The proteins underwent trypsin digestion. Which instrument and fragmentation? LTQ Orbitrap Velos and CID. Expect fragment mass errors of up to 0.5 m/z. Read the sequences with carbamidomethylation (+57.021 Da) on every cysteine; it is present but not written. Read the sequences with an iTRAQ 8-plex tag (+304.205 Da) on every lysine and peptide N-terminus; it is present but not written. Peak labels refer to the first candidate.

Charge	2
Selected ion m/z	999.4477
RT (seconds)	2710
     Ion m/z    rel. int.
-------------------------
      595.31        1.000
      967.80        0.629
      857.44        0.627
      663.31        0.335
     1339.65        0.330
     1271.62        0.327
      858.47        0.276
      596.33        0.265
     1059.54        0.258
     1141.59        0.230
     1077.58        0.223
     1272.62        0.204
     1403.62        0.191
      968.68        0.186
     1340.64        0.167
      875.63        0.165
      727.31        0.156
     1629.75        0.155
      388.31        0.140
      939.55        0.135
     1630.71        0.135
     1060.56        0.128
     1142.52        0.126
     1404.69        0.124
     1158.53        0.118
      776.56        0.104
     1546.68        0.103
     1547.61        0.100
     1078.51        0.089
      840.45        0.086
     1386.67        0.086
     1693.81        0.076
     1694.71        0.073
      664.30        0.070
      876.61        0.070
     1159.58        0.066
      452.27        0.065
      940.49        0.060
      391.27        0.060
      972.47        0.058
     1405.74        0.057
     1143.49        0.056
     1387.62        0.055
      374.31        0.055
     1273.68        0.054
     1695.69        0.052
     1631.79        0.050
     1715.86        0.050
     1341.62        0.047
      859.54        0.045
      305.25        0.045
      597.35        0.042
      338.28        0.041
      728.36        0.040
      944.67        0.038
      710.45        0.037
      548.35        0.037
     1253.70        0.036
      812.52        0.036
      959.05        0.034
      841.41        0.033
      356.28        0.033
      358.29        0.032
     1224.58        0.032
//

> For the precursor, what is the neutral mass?
1996.881 Da. Working: subtract the proton mass 1.00728 from the m/z, then multiply by 2.

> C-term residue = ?
Arginine, i.e. R.

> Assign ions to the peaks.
{"391.27": "y3 +SER", "595.31": "y5 +GF", "710.45": "y6 +D", "857.44": "y7 +F", "972.47": "y8 +D", "1059.54": "y9 +S", "1158.53": "y10 +V", "1271.62": "y11 +L", "1386.67": "y12 +D", "1546.68": "y13 +C", "452.27": "b1 +M[Oxidation]", "727.31": "b3 +CD", "840.45": "b4 +L", "939.55": "b5 +V", "1141.59": "b7 +SD", "1403.62": "b9 +FD", "374.31": "y3-NH3", "1253.70": "y11-H2O", "812.52": "a4", "596.33": "y5 isotope", "728.36": "b3 isotope", "841.41": "b4 isotope", "858.47": "y7 isotope", "940.49": "b5 isotope", "1060.56": "y9 isotope", "1142.52": "b7 isotope", "1159.58": "y10 isotope", "1272.62": "y11 isotope", "1387.62": "y12 isotope", "1404.69": "b9 isotope", "1547.61": "y13 isotope"}

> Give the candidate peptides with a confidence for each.
1. M[Oxidation]CDLVSDFDGFSER | 0.99